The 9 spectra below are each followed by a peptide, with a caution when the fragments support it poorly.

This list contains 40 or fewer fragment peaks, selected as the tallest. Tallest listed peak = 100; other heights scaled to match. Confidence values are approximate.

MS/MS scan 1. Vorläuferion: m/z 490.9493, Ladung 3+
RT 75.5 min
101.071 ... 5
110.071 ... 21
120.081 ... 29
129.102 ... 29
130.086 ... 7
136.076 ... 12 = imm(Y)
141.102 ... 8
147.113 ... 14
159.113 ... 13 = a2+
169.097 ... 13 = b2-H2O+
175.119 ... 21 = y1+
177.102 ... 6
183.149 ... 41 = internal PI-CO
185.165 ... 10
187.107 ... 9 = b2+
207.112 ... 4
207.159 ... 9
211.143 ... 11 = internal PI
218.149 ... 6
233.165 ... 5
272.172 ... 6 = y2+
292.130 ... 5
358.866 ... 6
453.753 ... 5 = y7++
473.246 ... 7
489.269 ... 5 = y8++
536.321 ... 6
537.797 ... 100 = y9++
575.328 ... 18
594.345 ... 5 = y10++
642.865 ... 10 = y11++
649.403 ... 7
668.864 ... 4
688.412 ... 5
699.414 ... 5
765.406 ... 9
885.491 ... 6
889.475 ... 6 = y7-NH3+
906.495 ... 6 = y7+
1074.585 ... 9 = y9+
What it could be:
* VSPIPAYAMIRPR | 0.99
Modified residues: none
Molecular formula: C67H111N19O16S
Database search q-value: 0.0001
Neutral mass: 1469.826 Da

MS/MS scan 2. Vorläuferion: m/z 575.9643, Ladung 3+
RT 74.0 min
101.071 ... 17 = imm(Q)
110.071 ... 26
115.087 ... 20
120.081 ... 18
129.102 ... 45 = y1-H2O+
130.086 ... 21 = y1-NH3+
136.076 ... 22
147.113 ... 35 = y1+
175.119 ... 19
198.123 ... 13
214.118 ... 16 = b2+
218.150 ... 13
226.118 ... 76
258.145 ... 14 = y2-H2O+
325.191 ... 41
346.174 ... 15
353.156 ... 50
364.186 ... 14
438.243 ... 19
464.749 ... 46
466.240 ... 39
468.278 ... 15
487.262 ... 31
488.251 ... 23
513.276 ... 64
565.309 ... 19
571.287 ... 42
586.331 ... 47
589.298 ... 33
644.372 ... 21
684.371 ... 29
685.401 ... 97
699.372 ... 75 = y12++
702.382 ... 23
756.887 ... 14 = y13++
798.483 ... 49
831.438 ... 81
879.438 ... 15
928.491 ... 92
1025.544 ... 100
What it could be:
* VNDPNAEELRQALEK | 0.60
Neutral mass: 1724.871 Da

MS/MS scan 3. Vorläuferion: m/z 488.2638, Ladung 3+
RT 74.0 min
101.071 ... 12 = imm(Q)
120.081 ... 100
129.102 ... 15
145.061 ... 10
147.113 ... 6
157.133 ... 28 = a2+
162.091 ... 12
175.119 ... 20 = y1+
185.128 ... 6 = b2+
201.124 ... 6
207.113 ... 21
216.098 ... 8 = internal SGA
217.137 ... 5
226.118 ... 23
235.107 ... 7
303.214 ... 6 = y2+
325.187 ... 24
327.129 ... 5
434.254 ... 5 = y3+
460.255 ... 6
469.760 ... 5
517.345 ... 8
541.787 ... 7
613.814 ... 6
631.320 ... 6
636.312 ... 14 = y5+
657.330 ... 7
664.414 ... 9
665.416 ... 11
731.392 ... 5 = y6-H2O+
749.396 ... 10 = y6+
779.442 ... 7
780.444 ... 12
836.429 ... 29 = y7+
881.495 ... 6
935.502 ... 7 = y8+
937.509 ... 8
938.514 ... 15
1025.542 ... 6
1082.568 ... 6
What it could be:
* AIQSGAVSLSDMKR | 0.99
Modified residues: none
Molecular formula: C60H107N19O21S
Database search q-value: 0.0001
Neutral mass: 1461.770 Da

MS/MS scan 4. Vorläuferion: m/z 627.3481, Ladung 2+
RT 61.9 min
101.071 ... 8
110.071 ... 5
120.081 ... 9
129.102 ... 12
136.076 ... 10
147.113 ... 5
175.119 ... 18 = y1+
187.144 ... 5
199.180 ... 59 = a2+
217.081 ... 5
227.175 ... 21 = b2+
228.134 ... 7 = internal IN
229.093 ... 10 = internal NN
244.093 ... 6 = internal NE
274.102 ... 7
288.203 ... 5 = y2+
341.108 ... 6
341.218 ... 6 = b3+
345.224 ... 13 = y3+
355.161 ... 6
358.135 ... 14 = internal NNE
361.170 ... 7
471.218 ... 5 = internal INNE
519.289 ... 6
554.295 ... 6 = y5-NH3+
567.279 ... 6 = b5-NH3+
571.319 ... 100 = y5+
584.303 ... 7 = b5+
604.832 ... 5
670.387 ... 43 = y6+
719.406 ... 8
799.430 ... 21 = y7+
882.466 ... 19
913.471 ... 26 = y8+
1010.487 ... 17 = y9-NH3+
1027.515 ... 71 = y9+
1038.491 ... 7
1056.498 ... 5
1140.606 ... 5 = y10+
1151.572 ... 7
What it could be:
* IINNEVPEGLR | 0.99
Modified residues: none
Molecular formula: C54H92N16O18
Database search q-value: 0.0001
Neutral mass: 1252.682 Da

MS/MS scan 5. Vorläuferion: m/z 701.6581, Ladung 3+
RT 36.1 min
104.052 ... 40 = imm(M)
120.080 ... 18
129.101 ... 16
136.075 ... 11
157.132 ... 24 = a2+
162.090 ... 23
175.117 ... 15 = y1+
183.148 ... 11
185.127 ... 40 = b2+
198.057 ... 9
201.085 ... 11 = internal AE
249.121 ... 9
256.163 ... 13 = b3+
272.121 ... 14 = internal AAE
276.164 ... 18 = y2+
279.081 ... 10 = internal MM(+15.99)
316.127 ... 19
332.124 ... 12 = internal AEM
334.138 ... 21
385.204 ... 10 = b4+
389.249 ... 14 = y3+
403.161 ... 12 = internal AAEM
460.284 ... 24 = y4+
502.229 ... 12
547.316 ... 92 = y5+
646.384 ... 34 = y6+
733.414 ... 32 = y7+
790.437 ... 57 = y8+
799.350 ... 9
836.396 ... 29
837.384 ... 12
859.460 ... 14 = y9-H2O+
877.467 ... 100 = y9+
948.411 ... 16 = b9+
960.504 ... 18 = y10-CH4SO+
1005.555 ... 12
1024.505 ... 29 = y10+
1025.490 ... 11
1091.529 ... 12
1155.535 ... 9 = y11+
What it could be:
* IAAEMVDSMMM(+15.99)SGSVSAITR | 0.98
Modified residues: oxidation on M11
Molecular formula: C84H147N23O31S4
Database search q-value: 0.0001
Neutral mass: 2101.952 Da

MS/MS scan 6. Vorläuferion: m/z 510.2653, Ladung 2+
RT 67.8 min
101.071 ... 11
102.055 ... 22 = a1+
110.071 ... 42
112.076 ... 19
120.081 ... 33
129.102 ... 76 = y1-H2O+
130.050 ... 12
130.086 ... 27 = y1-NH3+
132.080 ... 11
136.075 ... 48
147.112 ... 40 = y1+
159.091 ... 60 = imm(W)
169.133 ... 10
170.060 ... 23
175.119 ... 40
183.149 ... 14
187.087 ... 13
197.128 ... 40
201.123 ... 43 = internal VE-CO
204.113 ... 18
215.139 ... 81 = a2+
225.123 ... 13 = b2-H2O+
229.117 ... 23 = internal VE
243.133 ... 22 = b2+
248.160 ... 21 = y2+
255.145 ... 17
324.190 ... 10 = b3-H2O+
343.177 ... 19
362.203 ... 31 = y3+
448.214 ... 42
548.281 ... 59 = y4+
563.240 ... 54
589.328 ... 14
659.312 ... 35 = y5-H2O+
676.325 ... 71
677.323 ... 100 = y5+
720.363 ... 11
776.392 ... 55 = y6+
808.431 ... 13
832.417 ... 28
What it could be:
* ELVEWNTK selected as M+1 | 0.90
Modified residues: none
Molecular formula: C46H71N11O15
Neutral mass: 1018.516 Da (M+1 peak)

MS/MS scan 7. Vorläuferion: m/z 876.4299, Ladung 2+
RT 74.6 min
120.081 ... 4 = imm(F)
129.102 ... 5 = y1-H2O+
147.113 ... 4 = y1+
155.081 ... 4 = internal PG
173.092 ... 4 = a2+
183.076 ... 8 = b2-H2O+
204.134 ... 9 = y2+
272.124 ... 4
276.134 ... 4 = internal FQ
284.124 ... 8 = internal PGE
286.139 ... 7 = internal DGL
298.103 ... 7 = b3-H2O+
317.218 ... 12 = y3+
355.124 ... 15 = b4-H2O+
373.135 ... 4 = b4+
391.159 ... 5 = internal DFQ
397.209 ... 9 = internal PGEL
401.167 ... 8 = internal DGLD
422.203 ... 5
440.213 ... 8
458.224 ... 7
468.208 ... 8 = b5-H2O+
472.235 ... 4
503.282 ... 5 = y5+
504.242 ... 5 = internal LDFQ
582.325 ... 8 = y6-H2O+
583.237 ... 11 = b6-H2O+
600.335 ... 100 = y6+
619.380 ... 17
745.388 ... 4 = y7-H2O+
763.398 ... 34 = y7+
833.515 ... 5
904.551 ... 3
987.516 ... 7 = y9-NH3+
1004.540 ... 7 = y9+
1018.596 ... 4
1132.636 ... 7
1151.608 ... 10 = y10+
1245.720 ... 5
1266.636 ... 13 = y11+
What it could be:
* EADGLDFQLYPGELGK | 0.99
Modified residues: none
Molecular formula: C79H118N18O27
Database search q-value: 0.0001
Neutral mass: 1750.845 Da

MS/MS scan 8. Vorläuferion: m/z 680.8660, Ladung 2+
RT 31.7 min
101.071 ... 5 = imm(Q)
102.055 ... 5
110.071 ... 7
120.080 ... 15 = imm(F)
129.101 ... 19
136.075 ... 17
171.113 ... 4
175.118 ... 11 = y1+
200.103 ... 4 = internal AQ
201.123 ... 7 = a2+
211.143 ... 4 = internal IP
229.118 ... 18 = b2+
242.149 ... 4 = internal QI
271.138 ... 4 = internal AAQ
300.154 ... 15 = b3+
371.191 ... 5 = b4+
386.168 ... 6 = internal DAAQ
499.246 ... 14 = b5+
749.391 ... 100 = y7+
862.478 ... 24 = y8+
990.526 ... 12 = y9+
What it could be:
* IDAAQIPAASTFR | 0.99
Modified residues: none
Molecular formula: C60H97N17O19
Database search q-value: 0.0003
Neutral mass: 1359.717 Da

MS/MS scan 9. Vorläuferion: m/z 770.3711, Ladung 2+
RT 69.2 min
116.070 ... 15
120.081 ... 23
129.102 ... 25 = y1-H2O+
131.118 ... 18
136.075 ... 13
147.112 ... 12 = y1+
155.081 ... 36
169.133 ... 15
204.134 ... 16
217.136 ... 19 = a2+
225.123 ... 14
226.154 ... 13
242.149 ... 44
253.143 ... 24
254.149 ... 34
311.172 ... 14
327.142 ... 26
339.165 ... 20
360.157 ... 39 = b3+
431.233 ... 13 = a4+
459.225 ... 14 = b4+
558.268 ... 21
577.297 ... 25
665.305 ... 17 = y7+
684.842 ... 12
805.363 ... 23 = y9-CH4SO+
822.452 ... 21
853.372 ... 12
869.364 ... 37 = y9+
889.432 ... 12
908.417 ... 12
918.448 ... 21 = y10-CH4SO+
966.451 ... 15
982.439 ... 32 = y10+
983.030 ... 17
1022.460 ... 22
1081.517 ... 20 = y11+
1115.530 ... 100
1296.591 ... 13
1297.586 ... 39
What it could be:
* LMDVVIGM(+15.99)GASTDSK | 0.90
Modified residues: oxidation on M8
Molecular formula: C63H110N16O24S2
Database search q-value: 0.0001
Neutral mass: 1538.728 Da

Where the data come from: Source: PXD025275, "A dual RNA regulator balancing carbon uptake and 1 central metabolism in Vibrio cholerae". The biological material was derived from Vibrio cholerae O1 biovar El Tor str. N16961. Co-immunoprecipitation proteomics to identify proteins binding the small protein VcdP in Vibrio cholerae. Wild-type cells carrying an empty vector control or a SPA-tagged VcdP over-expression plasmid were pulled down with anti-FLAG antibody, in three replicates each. The sample: material: cell lysate immunoprecipitate; genotype: wild type with empty vector control; treatment: anti-FLAG pull-down; medium: LB; time: mid-log phase. The peptides come from proteins digested with trypsin. Fragment spectra were generated by HCD and measured on Q Exactive Plus.